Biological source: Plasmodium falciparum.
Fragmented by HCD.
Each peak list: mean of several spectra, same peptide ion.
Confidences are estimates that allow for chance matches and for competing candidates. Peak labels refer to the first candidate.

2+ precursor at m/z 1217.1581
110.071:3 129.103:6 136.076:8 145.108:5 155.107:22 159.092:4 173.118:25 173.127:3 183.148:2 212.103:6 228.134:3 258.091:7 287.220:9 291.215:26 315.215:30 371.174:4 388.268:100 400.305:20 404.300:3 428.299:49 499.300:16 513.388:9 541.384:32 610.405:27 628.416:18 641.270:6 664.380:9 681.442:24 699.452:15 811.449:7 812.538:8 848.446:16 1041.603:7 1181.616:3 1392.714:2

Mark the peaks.
388.27,y2
428.30,b3
541.38,b4
315.22,b2
610.41,b5-H2O
291.22,y1
681.44,b6-H2O
400.31,a3
628.42,b5
499.30,y3-H2O
699.45,b6
513.39,a4
287.22,a2
664.38,y4
812.54,b7
811.45,y5
1041.60,b9
258.09,internal PC[Carbamidomethyl]
212.10,internal PN
145.11,cleaved tag
371.17,internal PC[Carbamidomethyl]L
1181.62,y8
228.13,internal IN
1392.71,y10

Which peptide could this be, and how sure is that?
[iTRAQ4plex]-GLLLSAINDPNPC[Carbamidomethyl]LFFEPK[iTRAQ4plex]
Assignment confidence: 99%

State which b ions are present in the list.
b2, b3, b4, b5, b6, b7 and b9.

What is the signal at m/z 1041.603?
The signal at m/z 1041.603 corresponds to b9, namely the first 9 residues (GLLLSAIND), charge 1+.

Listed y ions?
y1, y2, y4, y5, y8 and y10.